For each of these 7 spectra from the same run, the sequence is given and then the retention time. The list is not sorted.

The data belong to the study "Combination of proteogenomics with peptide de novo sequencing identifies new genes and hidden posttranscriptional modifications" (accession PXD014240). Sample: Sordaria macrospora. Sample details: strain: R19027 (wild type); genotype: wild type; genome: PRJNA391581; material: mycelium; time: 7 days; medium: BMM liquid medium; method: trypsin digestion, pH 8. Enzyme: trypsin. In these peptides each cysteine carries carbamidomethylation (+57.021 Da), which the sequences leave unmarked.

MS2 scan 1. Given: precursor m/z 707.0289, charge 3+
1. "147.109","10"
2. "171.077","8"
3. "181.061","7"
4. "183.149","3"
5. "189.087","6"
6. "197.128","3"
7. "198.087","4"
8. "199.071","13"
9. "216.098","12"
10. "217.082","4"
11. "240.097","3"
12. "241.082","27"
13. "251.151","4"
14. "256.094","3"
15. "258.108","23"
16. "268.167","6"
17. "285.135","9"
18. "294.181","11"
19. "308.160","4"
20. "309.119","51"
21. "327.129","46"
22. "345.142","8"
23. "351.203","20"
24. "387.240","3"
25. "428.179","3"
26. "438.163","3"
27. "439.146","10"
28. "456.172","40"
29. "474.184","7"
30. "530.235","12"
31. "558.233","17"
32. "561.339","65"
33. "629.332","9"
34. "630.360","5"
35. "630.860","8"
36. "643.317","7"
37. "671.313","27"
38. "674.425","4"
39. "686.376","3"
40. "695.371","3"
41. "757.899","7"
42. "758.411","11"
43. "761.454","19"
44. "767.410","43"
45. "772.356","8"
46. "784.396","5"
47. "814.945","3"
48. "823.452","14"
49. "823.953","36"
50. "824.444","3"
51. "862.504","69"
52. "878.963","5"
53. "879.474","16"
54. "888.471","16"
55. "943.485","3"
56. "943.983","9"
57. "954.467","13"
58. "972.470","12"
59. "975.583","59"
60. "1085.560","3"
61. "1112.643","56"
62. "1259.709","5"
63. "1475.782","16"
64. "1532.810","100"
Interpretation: ESQEIGSEFHLTSLPLGFK
How sure: 99%
Next best: none found
Peaks accounted for:
- 1532.81: y14
- 862.50: y8
- 561.34: y5
- 975.58: y9
- 1112.64: y10
- 327.13: b3-18
- 456.17: b4-18
- 258.11: int QE
- 351.20: y3
- 761.45: y7
- 1475.78: y13
- 823.45: y15^2
- 199.07: b2-18
- 216.10: int SQ
- 294.18: y2
- 285.14: int FH
- 345.14: b3
- 474.18: b4
- 757.90: y14-18^2
- 189.09: a2
- 268.17: int PLG
- 1259.71: y11
- 630.36: y11^2
- 878.96: y16-18^2
- 198.09: int SQ-18
- 251.15: int HL
- 674.43: y6
- 217.08: b2
- 943.49: y17-17^2
- 686.38: y12-17^2
- 240.10: int QE-18
- 814.95: y15-17^2
RT (min): 75.0

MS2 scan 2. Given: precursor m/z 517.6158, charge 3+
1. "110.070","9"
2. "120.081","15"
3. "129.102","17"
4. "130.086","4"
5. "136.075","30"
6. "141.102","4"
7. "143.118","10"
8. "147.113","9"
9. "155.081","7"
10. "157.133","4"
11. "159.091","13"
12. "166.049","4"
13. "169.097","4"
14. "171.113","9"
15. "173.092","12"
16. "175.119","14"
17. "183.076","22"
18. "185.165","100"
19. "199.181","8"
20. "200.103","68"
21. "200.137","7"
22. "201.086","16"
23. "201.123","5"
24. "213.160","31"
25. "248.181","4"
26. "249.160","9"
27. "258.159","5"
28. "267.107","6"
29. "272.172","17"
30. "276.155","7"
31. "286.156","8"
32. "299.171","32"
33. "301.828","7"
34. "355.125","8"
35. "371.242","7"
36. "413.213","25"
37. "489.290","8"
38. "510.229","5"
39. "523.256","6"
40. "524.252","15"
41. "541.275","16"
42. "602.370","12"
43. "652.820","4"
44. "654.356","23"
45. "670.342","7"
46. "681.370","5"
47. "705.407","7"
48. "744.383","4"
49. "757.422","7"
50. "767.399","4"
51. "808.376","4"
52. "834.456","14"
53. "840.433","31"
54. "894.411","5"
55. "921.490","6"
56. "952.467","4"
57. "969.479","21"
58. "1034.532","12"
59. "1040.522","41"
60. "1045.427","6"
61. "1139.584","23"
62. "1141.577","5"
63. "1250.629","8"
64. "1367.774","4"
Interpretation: LVAQVAEWIQHEK
How sure: 99%
Next best: none found
Peaks accounted for:
- 185.17: a2
- 200.10: int AQ
- 1040.52: y8
- 299.17: int VAQ
- 213.16: b2
- 840.43: y6
- 413.21: y3
- 654.36: y5
- 1139.58: y9
- 183.08: int AE-18
- 969.48: y7
- 129.10: y1-18
- 541.28: y4
- 201.09: int AE
- 524.25: y4-17
- 159.09: imm. W
- 173.09: int AE-28
- 143.12: int VA-28
- 171.11: int VA
- 110.07: imm. H
- 147.11: y1
- 276.16: y2
- 267.11: int HE
- 130.09: y1-17
RT (min): 54.1

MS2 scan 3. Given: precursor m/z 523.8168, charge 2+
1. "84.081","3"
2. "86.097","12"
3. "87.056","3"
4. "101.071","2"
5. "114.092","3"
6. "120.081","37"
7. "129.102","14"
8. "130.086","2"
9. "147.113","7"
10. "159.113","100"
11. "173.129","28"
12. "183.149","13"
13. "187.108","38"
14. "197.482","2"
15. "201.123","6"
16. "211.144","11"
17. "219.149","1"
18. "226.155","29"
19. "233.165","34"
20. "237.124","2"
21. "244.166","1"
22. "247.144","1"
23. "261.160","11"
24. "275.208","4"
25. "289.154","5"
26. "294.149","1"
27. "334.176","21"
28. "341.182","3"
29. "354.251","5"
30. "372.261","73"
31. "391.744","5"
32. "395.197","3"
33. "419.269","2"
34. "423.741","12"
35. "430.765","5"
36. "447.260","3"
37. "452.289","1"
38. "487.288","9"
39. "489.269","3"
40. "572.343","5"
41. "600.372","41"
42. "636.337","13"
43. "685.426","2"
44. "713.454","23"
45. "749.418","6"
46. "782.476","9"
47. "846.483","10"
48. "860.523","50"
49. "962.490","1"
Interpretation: SVFIIDPKK
How sure: 99%
Next best: none found
Peaks accounted for:
- 159.11: a2
- 372.26: y3
- 860.52: y7
- 600.37: y5
- 187.11: b2
- 120.08: imm. F
- 233.17: int FI-28
- 226.16: int PK
- 713.45: y6
- 334.18: b3
- 129.10: y1-18
- 86.10: imm. L/I
- 261.16: int FI
- 487.29: y4
- 147.11: y1
- 430.77: y7^2
- 354.25: y3-18
- 275.21: y2
- 341.18: int DPK
- 447.26: b4
- 489.27: int FIID
- 84.08: imm. K-17
- 130.09: y1-17
- 419.27: a4
- 247.14: int VF
- 219.15: int VF-28
RT (min): 33.3

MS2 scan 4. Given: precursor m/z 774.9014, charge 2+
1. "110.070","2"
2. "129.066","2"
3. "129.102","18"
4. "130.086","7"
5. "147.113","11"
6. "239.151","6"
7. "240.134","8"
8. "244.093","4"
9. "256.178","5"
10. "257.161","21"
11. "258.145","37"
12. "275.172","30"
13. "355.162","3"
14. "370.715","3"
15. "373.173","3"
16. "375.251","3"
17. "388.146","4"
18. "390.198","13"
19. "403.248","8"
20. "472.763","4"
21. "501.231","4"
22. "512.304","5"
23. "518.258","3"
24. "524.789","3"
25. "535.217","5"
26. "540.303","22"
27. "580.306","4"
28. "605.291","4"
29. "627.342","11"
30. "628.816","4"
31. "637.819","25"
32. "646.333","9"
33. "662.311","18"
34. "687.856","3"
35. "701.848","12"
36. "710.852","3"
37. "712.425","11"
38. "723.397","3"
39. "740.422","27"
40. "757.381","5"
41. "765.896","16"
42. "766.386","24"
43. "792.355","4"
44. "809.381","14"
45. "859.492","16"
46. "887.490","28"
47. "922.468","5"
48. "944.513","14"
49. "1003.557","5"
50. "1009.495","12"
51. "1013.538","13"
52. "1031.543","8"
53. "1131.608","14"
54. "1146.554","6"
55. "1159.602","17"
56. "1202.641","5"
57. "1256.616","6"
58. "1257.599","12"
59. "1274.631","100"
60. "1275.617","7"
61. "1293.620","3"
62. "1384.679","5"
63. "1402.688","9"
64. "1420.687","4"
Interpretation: RVFHSLFGSQDQK
How sure: 99%
Next best: none found
Peaks accounted for:
- 1274.63: b11
- 258.15: y2-17
- 275.17: y2
- 887.49: b7
- 740.42: b6
- 637.82: b11^2
- 766.39: precursor-17^2
- 540.30: b4
- 257.16: y2-18
- 129.10: y1-18
- 662.31: y6
- 1159.60: b10
- 859.49: a7
- 765.90: precursor-18^2
- 1131.61: a10
- 944.51: b8
- 809.38: y7
- 1013.54: b9-18
- 390.20: y3
- 1009.50: y9
- 1257.60: b11-17
- 701.85: b12^2
- 712.43: a6
- 147.11: y1
- 627.34: b5
- 1402.69: b12
- 1031.54: b9
- 403.25: b3
- 1275.62: y11-18
- 130.09: y1-17
- 239.15: b2-17
- 1146.55: y10
- 1256.62: b11-18
- 1384.68: b12-18
- 922.47: y8
- 256.18: b2
- 605.29: y5
- 244.09: int QD
- 628.82: b11-18^2
- 472.76: b8^2
- 501.23: y4-17
- 792.36: y7-17
- 580.31: b10^2
- 388.15: int GSQD
- 518.26: y4
- 1293.62: y11
- 723.40: b6-17
- 375.25: a3
- 370.72: b6^2
- 373.17: y3-17
- 110.07: imm. H
RT (min): 21.1

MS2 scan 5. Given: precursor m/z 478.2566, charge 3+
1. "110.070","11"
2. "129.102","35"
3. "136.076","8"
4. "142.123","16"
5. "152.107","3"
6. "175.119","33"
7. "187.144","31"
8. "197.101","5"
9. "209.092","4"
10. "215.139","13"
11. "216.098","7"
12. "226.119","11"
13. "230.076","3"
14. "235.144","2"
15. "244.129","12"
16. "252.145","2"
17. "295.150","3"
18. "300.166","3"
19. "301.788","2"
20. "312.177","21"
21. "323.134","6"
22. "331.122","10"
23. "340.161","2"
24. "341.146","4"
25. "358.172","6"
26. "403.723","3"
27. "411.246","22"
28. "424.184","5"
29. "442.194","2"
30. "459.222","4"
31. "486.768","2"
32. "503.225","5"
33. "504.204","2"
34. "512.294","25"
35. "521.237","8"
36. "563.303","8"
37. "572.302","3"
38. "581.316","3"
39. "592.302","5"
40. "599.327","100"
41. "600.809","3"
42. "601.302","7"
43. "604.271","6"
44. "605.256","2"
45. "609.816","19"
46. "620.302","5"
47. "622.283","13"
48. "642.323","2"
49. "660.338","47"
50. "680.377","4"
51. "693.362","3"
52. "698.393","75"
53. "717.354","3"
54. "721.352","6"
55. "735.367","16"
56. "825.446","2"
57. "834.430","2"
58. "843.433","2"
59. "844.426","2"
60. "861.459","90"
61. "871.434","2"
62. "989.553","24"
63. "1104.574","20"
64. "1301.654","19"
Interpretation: ITNDKYVSTVHR
How sure: 99%
Next best: none found
Peaks accounted for:
- 599.33: y5
- 861.46: y7
- 698.39: y6
- 660.34: y11^2
- 175.12: y1
- 187.14: a2
- 512.29: y4
- 989.55: y8
- 411.25: y3
- 312.18: y2
- 1104.57: y9
- 1301.65: y11-18
- 609.82: y10^2
- 735.37: b6
- 215.14: b2
- 244.13: int DK
- 110.07: imm. H
- 331.12: int TND
- 136.08: imm. Y
- 521.24: int NDKY
- 216.10: int TN
- 601.30: y10-17^2
- 358.17: int NDK
- 459.22: int TNDK
- 680.38: y6-18
- 581.32: y5-18
- 572.30: b5
- 300.17: y5^2
- 295.15: y2-17
- 600.81: y10-18^2
- 230.08: int ND
- 717.35: b6-18
- 834.43: b7
- 486.77: y8-17^2
- 844.43: y7-17
RT (min): 7.7

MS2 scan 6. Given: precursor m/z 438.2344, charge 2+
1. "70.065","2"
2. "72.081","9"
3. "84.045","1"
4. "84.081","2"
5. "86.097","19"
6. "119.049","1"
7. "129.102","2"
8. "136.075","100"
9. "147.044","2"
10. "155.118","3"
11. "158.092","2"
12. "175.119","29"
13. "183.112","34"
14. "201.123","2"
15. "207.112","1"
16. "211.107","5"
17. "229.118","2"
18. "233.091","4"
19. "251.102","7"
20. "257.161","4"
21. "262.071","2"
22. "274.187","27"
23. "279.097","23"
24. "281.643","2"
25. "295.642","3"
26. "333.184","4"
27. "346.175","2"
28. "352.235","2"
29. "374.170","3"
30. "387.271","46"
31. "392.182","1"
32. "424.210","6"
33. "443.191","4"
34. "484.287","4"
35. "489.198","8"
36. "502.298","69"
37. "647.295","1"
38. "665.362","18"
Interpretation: [Gln->pyro-Glu]-QVYDLVR
How sure: 99%
Next best: none found
Peaks accounted for:
- 136.08: imm. Y
- 502.30: y4
- 387.27: y3
- 183.11: a2
- 175.12: y1
- 274.19: y2
- 279.10: int YD
- 86.10: imm. L/I
- 665.36: y5
- 72.08: imm. V
- 489.20: b4
- 251.10: int YD-28
- 211.11: b2
- 484.29: y4-18
- 257.16: y2-17
- 333.18: y5^2
- 374.17: b3
- 346.18: a3
- 158.09: y1-17
- 229.12: int DL
- 201.12: int DL-28
- 84.05: a1
- 392.18: int YDL
RT (min): 59.8

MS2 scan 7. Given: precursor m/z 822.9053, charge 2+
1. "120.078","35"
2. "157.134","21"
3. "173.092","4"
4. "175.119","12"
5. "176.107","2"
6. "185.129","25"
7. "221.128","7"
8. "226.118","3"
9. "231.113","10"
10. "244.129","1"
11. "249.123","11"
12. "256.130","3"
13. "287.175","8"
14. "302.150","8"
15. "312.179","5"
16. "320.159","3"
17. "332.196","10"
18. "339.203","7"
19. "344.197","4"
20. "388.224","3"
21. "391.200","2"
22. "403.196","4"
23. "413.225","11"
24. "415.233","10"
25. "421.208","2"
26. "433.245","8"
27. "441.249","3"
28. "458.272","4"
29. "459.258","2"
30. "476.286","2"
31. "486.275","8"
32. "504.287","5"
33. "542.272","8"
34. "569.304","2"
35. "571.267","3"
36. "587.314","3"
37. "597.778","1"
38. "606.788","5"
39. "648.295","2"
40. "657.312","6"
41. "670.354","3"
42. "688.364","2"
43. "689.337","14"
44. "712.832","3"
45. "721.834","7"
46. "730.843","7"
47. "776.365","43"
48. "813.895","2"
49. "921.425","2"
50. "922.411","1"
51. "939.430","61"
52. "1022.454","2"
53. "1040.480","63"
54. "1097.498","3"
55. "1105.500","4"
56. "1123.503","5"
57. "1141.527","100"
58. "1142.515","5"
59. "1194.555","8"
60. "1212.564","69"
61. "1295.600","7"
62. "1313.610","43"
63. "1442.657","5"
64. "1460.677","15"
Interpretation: ALFTATTYSFETHR
How sure: 99%
Next best: none found
Peaks accounted for:
- 1141.53: y9
- 1212.56: y10
- 1040.48: y8
- 939.43: y7
- 1313.61: y11
- 776.37: y6
- 185.13: b2
- 157.13: a2
- 1460.68: y12
- 689.34: y5
- 175.12: y1
- 413.23: y3
- 249.12: int FT
- 231.11: int FT-18
- 415.23: b4-18
- 332.20: b3
- 433.25: b4
- 302.15: int FTA-18
- 542.27: y4
- 1194.56: y10-18
- 486.28: b5-18
- 1295.60: y11-18
- 221.13: int FT-28
- 721.83: y12-18^2
- 730.84: y12^2
- 657.31: y11^2
- 312.18: y2
- 606.79: y10^2
- 1442.66: y12-18
- 173.09: int TA
- 571.27: y9^2
- 320.16: int FTA
- 587.31: b6-18
- 813.90: precursor-18^2
- 921.43: y7-18
- 688.36: b7-18
- 421.21: int FTAT
- 922.41: y7-17
- 597.78: y10-18^2
RT (min): 48.2